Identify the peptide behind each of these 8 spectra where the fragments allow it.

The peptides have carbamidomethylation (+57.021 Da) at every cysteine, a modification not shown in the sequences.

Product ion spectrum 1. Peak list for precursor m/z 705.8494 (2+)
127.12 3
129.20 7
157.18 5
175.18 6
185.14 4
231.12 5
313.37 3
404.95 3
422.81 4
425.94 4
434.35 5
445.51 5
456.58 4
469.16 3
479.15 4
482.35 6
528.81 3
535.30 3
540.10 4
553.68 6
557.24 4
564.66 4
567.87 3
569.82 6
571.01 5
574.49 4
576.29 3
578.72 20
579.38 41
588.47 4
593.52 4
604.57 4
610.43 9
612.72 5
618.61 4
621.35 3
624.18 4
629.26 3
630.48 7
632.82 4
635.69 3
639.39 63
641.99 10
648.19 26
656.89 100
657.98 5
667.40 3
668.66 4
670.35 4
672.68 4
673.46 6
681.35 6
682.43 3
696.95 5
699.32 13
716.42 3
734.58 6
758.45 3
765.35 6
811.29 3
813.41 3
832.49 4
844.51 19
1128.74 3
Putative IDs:
1) S[+79.9663]SPSKHQPPPIR: 45%
2) SS[+79.9663]PSKHQPPPIR: 45%
What each peak is (top candidate):
127.12 3 none
129.20 7 none
157.18 5 none
175.18 6 y1+
185.14 4 none
231.12 5 none
313.37 3 none
404.95 3 none
422.81 4 none
425.94 4 none
434.35 5 none
445.51 5 none
456.58 4 none
469.16 3 b5-H3PO4+
479.15 4 none
482.35 6 y4+
528.81 3 none
535.30 3 none
540.10 4 none
553.68 6 none
557.24 4 none
564.66 4 none
567.87 3 none
569.82 6 none
571.01 5 none
574.49 4 none
576.29 3 none
578.72 20 y10++
579.38 41 y5+
588.47 4 none
593.52 4 none
604.57 4 none
610.43 9 none
612.72 5 none
618.61 4 none
621.35 3 none
624.18 4 none
629.26 3 none
630.48 7 none
632.82 4 none
635.69 3 none
639.39 63 none
641.99 10 none
648.19 26 none
656.89 100 parent-H3PO4++
657.98 5 none
667.40 3 none
668.66 4 none
670.35 4 none
672.68 4 none
673.46 6 none
681.35 6 none
682.43 3 none
696.95 5 none
699.32 13 none
716.42 3 none
734.58 6 b7-H3PO4+
758.45 3 none
765.35 6 none
811.29 3 none
813.41 3 none
832.49 4 b7+
844.51 19 y7+
1128.74 3 none

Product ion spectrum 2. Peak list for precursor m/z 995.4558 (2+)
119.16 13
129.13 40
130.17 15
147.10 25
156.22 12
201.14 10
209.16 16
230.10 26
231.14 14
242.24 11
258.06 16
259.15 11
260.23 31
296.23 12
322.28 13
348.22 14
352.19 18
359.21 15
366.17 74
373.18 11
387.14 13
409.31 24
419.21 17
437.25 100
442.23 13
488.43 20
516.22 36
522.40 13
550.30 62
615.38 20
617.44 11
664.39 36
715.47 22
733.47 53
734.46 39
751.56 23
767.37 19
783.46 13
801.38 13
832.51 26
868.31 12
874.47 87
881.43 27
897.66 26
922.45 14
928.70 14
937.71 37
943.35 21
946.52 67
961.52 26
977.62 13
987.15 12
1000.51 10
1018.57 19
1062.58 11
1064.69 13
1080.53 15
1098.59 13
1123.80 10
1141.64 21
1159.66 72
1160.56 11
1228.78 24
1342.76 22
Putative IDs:
1) LDHALNS[+79.9663]PTSPCEEVIK: 90%
Theoretical neutral mass: 1988.8915 Da
What each peak is:
119.16 13 none
129.13 40 y1-H2O+
130.17 15 none
147.10 25 y1+
156.22 12 none
201.14 10 a2+
209.16 16 none
230.10 26 none
231.14 14 none
242.24 11 y2-H2O+
258.06 16 none
259.15 11 none
260.23 31 y2+
296.23 12 none
322.28 13 none
348.22 14 b3-H2O+
352.19 18 none
359.21 15 y3+
366.17 74 b3+
373.18 11 none
387.14 13 none
409.31 24 a4+
419.21 17 b4-H2O+
437.25 100 b4+
442.23 13 none
488.43 20 y4+
516.22 36 none
522.40 13 a5+
550.30 62 b5+
615.38 20 none
617.44 11 y5+
664.39 36 b6+
715.47 22 none
733.47 53 b7-H3PO4+
734.46 39 none
751.56 23 none
767.37 19 b14-H3PO4++
783.46 13 none
801.38 13 none
832.51 26 y15-H3PO4++
868.31 12 none
874.47 87 y7+
881.43 27 y15++
897.66 26 none
922.45 14 b16++
928.70 14 none
937.71 37 none
943.35 21 none
946.52 67 parent-H3PO4++
961.52 26 y8+
977.62 13 none
987.15 12 none
1000.51 10 none
1018.57 19 b10-H3PO4+
1062.58 11 y9+
1064.69 13 none
1080.53 15 none
1098.59 13 b10-H2O+
1123.80 10 none
1141.64 21 none
1159.66 72 y10+
1160.56 11 y10+ iso1
1228.78 24 none
1342.76 22 y12-H3PO4+

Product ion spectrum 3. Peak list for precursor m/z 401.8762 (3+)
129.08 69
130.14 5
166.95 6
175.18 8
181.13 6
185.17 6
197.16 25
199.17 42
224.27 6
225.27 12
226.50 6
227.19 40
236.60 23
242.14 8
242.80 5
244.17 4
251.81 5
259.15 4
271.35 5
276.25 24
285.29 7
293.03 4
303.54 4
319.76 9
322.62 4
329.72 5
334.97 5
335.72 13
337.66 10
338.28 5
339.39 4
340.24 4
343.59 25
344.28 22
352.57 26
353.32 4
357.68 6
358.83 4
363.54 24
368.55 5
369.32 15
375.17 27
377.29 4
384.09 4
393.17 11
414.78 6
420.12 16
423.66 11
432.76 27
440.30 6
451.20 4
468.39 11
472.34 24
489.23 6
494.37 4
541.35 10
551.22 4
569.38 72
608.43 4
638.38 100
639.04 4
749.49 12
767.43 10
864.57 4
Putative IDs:
1) KIPEPS[+79.9663]PVTR: 99%
Theoretical neutral mass: 1202.6060 Da
What each peak is:
129.08 69 none
130.14 5 none
166.95 6 none
175.18 8 y1+
181.13 6 none
185.17 6 none
197.16 25 none
199.17 42 none
224.27 6 b2-H2O+
225.27 12 b2-NH3+
226.50 6 none
227.19 40 none
236.60 23 none
242.14 8 b2+
242.80 5 none
244.17 4 none
251.81 5 none
259.15 4 y2-NH3+
271.35 5 y5-H3PO4++
276.25 24 y2+
285.29 7 none
293.03 4 none
303.54 4 none
319.76 9 y6-H3PO4++
322.62 4 none
329.72 5 none
334.97 5 none
335.72 13 none
337.66 10 none
338.28 5 none
339.39 4 none
340.24 4 none
343.59 25 none
344.28 22 none
352.57 26 none
353.32 4 none
357.68 6 none
358.83 4 none
363.54 24 none
368.55 5 none
369.32 15 none
375.17 27 y3+
377.29 4 none
384.09 4 none
393.17 11 none
414.78 6 none
420.12 16 none
423.66 11 none
432.76 27 y8-H3PO4++
440.30 6 none
451.20 4 none
468.39 11 b4+
472.34 24 y4+
489.23 6 none
494.37 4 none
541.35 10 y5-H3PO4+
551.22 4 none
569.38 72 none
608.43 4 none
638.38 100 y6-H3PO4+
639.04 4 none
749.49 12 none
767.43 10 y7-H3PO4+
864.57 4 y8-H3PO4+

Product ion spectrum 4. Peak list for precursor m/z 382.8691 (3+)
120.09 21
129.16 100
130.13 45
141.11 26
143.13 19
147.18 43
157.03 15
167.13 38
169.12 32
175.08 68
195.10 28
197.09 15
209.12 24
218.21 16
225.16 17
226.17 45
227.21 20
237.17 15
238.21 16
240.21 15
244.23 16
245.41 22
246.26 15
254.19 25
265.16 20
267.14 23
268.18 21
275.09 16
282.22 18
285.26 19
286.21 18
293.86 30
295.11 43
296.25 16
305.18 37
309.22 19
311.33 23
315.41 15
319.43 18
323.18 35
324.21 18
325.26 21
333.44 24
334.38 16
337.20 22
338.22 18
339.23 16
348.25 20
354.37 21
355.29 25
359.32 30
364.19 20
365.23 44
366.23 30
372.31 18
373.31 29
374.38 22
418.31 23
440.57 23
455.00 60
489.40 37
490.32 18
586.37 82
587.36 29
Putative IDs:
1) APS[+79.9663]PKPALSAK: 99%
Theoretical neutral mass: 1145.5846 Da
What each peak is:
120.09 21 none
129.16 100 y1-H2O+
130.13 45 none
141.11 26 a2+
143.13 19 none
147.18 43 y1+
157.03 15 none
167.13 38 none
169.12 32 b2+
175.08 68 none
195.10 28 none
197.09 15 none
209.12 24 none
218.21 16 y2+
225.16 17 none
226.17 45 none
227.21 20 none
237.17 15 none
238.21 16 none
240.21 15 none
244.23 16 none
245.41 22 y5++
246.26 15 none
254.19 25 none
265.16 20 none
267.14 23 none
268.18 21 none
275.09 16 none
282.22 18 none
285.26 19 none
286.21 18 none
293.86 30 y6++
295.11 43 none
296.25 16 none
305.18 37 y3+
309.22 19 none
311.33 23 none
315.41 15 none
319.43 18 none
323.18 35 none
324.21 18 none
325.26 21 none
333.44 24 none
334.38 16 none
337.20 22 none
338.22 18 none
339.23 16 none
348.25 20 none
354.37 21 none
355.29 25 none
359.32 30 none
364.19 20 none
365.23 44 b7++
366.23 30 none
372.31 18 none
373.31 29 none
374.38 22 none
418.31 23 y4+
440.57 23 none
455.00 60 none
489.40 37 y5+
490.32 18 none
586.37 82 y6+
587.36 29 y6+ iso1

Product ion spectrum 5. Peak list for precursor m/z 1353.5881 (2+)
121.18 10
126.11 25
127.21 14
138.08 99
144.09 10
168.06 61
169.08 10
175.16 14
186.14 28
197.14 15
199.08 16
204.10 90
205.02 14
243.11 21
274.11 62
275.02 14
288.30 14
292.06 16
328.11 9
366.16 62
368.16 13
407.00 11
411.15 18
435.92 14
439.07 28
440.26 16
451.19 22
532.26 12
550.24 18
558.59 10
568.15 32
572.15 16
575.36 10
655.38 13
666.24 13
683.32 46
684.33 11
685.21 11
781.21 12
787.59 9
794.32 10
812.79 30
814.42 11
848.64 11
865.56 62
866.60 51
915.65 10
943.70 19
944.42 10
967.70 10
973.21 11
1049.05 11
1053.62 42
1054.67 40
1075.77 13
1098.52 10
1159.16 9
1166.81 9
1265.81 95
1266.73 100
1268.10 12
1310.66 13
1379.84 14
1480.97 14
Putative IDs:
1) EES[+79.9663]EEDELGETLPDSTPLGFYLR: 98%
Theoretical neutral mass: 2705.1633 Da
What each peak is:
121.18 10 none
126.11 25 none
127.21 14 none
138.08 99 none
144.09 10 none
168.06 61 none
169.08 10 none
175.16 14 y1+
186.14 28 none
197.14 15 none
199.08 16 none
204.10 90 none
205.02 14 none
243.11 21 none
274.11 62 none
275.02 14 none
288.30 14 y2+
292.06 16 none
328.11 9 b3-H3PO4+
366.16 62 none
368.16 13 none
407.00 11 none
411.15 18 none
435.92 14 none
439.07 28 none
440.26 16 none
451.19 22 y3+
532.26 12 none
550.24 18 none
558.59 10 none
568.15 32 none
572.15 16 none
575.36 10 none
655.38 13 y5+
666.24 13 b5-H2O+
683.32 46 none
684.33 11 none
685.21 11 none
781.21 12 b6-H2O+
787.59 9 none
794.32 10 none
812.79 30 none
814.42 11 none
848.64 11 none
865.56 62 y7+
866.60 51 none
915.65 10 none
943.70 19 none
944.42 10 none
967.70 10 none
973.21 11 none
1049.05 11 none
1053.62 42 y9+
1054.67 40 none
1075.77 13 none
1098.52 10 b9+
1159.16 9 none
1166.81 9 none
1265.81 95 y11+
1266.73 100 none
1268.10 12 none
1310.66 13 none
1379.84 14 none
1480.97 14 none

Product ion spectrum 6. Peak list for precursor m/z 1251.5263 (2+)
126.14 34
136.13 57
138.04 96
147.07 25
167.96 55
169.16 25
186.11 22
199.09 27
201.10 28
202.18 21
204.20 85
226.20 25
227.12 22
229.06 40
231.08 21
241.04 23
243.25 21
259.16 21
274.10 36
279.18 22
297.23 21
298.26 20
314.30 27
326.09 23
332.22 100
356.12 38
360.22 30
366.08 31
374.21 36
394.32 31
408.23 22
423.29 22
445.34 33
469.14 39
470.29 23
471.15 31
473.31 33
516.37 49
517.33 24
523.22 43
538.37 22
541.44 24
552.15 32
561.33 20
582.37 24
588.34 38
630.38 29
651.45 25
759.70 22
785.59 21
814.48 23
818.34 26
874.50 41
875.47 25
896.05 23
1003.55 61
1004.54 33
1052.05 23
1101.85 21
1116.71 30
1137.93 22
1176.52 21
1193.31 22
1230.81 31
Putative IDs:
1) VEEDDYPS[+79.9663]EELLEDENAINAK: 95%
Theoretical neutral mass: 2501.0371 Da
What each peak is:
126.14 34 none
136.13 57 Imm-Y
138.04 96 none
147.07 25 y1+
167.96 55 none
169.16 25 none
186.11 22 none
199.09 27 none
201.10 28 a2+ or y2-NH3+
202.18 21 none
204.20 85 none
226.20 25 none
227.12 22 none
229.06 40 b2+
231.08 21 none
241.04 23 none
243.25 21 none
259.16 21 none
274.10 36 none
279.18 22 none
297.23 21 none
298.26 20 none
314.30 27 y3-H2O+
326.09 23 none
332.22 100 y3+
356.12 38 none
360.22 30 none
366.08 31 none
374.21 36 none
394.32 31 none
408.23 22 none
423.29 22 none
445.34 33 y4+
469.14 39 none
470.29 23 none
471.15 31 none
473.31 33 b4+
516.37 49 y5+
517.33 24 none
523.22 43 none
538.37 22 none
541.44 24 none
552.15 32 none
561.33 20 none
582.37 24 none
588.34 38 b5+
630.38 29 y6+
651.45 25 none
759.70 22 none
785.59 21 none
814.48 23 none
818.34 26 none
874.50 41 y8+
875.47 25 y8+ iso1
896.05 23 none
1003.55 61 y9+
1004.54 33 y9+ iso1
1052.05 23 none
1101.85 21 none
1116.71 30 y10+
1137.93 22 none
1176.52 21 none
1193.31 22 none
1230.81 31 none

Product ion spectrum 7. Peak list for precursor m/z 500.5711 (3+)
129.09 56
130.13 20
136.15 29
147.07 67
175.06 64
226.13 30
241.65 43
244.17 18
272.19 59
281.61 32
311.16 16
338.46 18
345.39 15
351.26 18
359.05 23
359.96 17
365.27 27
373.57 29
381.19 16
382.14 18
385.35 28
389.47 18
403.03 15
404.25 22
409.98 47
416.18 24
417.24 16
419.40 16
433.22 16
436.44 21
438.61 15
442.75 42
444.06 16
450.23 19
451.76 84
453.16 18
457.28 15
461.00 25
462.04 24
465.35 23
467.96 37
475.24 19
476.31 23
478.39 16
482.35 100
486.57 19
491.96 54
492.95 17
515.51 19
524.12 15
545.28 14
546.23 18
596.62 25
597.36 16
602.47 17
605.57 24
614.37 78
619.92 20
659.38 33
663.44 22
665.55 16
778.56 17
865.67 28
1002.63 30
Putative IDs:
1) SSPQHSLS[+79.9663]NPLPR: 90%
2) SSPQHS[+79.9663]LSNPLPR: 5%
Theoretical neutral mass: 1498.6930 Da
What each peak is (top candidate):
129.09 56 none
130.13 20 none
136.15 29 none
147.07 67 a2+
175.06 64 y1+ or b2+
226.13 30 none
241.65 43 y4++
244.17 18 a3+
272.19 59 y2+ or b3+
281.61 32 none
311.16 16 none
338.46 18 none
345.39 15 none
351.26 18 none
359.05 23 none
359.96 17 none
365.27 27 none
373.57 29 none
381.19 16 none
382.14 18 y6++ or b4-H2O+
385.35 28 y3+
389.47 18 none
403.03 15 none
404.25 22 none
409.98 47 none
416.18 24 none
417.24 16 none
419.40 16 none
433.22 16 none
436.44 21 none
438.61 15 none
442.75 42 y11+++
444.06 16 none
450.23 19 none
451.76 84 none
453.16 18 none
457.28 15 none
461.00 25 b9-H3PO4++
462.04 24 none
465.35 23 y4-NH3+
467.96 37 parent-H3PO4+++
475.24 19 none
476.31 23 none
478.39 16 none
482.35 100 y4+
486.57 19 none
491.96 54 none
492.95 17 none
515.51 19 none
524.12 15 none
545.28 14 none
546.23 18 none
596.62 25 none
597.36 16 none
602.47 17 none
605.57 24 none
614.37 78 none
619.92 20 none
659.38 33 none
663.44 22 y11++ or b12++
665.55 16 none
778.56 17 none
865.67 28 none
1002.63 30 y9-H3PO4+

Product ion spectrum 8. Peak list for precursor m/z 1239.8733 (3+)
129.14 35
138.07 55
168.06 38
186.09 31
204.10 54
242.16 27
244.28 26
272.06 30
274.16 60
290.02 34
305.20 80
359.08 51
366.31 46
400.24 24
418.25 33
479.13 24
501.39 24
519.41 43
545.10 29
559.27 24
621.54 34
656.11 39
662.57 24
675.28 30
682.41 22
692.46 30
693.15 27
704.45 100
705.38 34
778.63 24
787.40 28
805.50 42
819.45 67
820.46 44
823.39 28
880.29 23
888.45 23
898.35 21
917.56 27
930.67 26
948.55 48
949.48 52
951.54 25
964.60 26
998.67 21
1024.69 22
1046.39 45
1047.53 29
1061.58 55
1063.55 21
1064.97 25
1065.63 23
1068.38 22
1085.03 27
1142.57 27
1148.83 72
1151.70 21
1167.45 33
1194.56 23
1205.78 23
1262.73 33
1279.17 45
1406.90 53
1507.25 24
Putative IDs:
1) SDSSEGFLQLPHQDSQDSS[+79.9663]SVGSNSLEDGQTLGTK: 35%
2) SDSSEGFLQLPHQDSQDS[+79.9663]SSVGSNSLEDGQTLGTK: 25%
3) SDSSEGFLQLPHQDSQDSSS[+79.9663]VGSNSLEDGQTLGTK: 25%
4) SDSSEGFLQLPHQDS[+79.9663]QDSSSVGSNSLEDGQTLGTK: 15%
What each peak is (top candidate):
129.14 35 y1-H2O+
138.07 55 none
168.06 38 none
186.09 31 none
204.10 54 none
242.16 27 none
244.28 26 none
272.06 30 b3-H2O+
274.16 60 none
290.02 34 b3+
305.20 80 y3+
359.08 51 none
366.31 46 none
400.24 24 y4-H2O+
418.25 33 y4+
479.13 24 none
501.39 24 y5-H2O+
519.41 43 y5+
545.10 29 none
559.27 24 none
621.54 34 none
656.11 39 none
662.57 24 none
675.28 30 none
682.41 22 a7+
692.46 30 none
693.15 27 none
704.45 100 y7+
705.38 34 y7+ iso1
778.63 24 none
787.40 28 none
805.50 42 none
819.45 67 y8+
820.46 44 y8+ iso1
823.39 28 b8+
880.29 23 y17++
888.45 23 none
898.35 21 none
917.56 27 none
930.67 26 none
948.55 48 y9+
949.48 52 none
951.54 25 b9+
964.60 26 none
998.67 21 none
1024.69 22 none
1046.39 45 none
1047.53 29 none
1061.58 55 y10+
1063.55 21 b19++
1064.97 25 none
1065.63 23 none
1068.38 22 none
1085.03 27 none
1142.57 27 none
1148.83 72 y11+
1151.70 21 none
1167.45 33 none
1194.56 23 none
1205.78 23 none
1262.73 33 y12+
1279.17 45 y24++
1406.90 53 y14+
1507.25 24 none

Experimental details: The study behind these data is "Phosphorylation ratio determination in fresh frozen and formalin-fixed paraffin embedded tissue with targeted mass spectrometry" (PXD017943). Taxon: Homo sapiens. Measurements were performed with Orbitrap Fusion Lumos as the instrument. Fragment m/z values are accurate only to about 0.5.